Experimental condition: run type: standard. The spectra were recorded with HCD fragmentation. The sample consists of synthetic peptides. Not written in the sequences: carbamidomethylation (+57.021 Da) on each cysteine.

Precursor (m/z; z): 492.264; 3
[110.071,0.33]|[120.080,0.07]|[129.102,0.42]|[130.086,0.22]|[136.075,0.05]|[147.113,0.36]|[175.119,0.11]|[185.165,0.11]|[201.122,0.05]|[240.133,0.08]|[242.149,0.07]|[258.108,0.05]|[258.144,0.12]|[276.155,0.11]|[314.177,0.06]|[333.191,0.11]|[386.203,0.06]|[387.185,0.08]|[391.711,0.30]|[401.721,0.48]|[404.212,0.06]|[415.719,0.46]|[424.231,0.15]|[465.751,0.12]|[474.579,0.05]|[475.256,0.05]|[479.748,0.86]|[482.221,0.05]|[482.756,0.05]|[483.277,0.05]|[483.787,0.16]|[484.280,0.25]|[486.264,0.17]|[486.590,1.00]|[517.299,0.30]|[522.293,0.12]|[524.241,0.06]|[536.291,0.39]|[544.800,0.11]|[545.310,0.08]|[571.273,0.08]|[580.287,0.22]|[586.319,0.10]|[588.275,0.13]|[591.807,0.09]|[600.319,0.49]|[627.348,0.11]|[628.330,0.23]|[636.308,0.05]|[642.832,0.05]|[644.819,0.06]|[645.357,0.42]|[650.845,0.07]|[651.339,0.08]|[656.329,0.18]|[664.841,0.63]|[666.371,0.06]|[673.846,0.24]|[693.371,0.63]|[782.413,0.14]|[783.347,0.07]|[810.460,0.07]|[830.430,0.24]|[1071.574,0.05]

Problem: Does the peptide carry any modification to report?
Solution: None.

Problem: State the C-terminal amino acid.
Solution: Lysine, i.e. K.

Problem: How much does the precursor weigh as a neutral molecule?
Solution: The value is 1473.770 Da, the product of (m/z − 1.00728) and 3.

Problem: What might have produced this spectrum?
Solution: FREFLHQLQEK
Match confidence: 99%

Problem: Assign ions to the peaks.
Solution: 486.590 (precursor-NH3^3+) | 479.748 (b7^2+) | 664.841 (b10^2+) | 693.371 (b5) | 600.319 (b9^2+) | 415.719 (b6^2+) | 645.357 (y5) | 129.102 (y1-H2O) | 536.291 (b8^2+) | 147.113 (y1) | 110.071 (immonium H) | 391.711 (y6^2+) | 517.299 (y4) | 830.430 (b6) | 628.330 (y5-NH3) | 580.287 (b4) | 130.086 (y1-NH3) | 656.329 (b10-NH3^2+) | 486.264 (precursor-H2O^3+) | 782.413 (y6) | 258.144 (y2-H2O) | 627.348 (y5-H2O) | 276.155 (y2) | 591.807 (b9-NH3^2+) | 387.185 (y3-NH3) | 120.080 (immonium F) | 242.149 (int. QL) | 404.212 (y3) | 314.177 (y5-H2O^2+) | 386.203 (y3-H2O) | 258.108 (int. QE) | 1071.574 (b8)